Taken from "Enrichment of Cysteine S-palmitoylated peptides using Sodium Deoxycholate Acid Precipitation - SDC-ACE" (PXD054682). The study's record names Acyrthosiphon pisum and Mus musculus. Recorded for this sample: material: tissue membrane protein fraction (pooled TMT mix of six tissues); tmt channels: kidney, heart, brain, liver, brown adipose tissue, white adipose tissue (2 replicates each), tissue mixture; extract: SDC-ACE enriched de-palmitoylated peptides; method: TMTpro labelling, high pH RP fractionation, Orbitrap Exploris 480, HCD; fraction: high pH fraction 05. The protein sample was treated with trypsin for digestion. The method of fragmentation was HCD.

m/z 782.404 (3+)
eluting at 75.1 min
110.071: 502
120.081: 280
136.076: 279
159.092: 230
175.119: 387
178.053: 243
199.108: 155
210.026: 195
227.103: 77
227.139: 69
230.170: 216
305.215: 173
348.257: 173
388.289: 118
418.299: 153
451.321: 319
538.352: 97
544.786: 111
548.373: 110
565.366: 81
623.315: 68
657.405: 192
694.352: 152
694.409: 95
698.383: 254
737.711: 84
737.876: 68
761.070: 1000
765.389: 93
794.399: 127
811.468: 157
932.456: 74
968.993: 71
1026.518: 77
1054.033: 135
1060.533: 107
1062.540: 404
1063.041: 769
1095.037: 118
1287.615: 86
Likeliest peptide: [+304.2071]-LFESM[+15.9949]LSEC[+57.0215]RDALQAVR (confidence 0.90)
Calculated monoisotopic mass: 2344.1840 Da | Explained intensity: 32% | Cleavages seen: 6 of 16 | Protein match: Signal recognition particle subunit SRP68 (Srp68, Q8BMA6) | Location: 335-351 | Taxon: Mus musculus | Residues the ladder does not order: S4-E8, C9-D11, A12-V16
Peak labels: 175.119 -> y1 | 657.405 -> y6 | 544.786 -> y9^2+ | 418.299 -> b1 | 565.366 -> b2 | 694.409 -> b3 | 1287.615 -> y11-NH3 | 761.070 -> prec-CH4SO^3+ | 120.081 -> imm F | 305.215 -> whole tag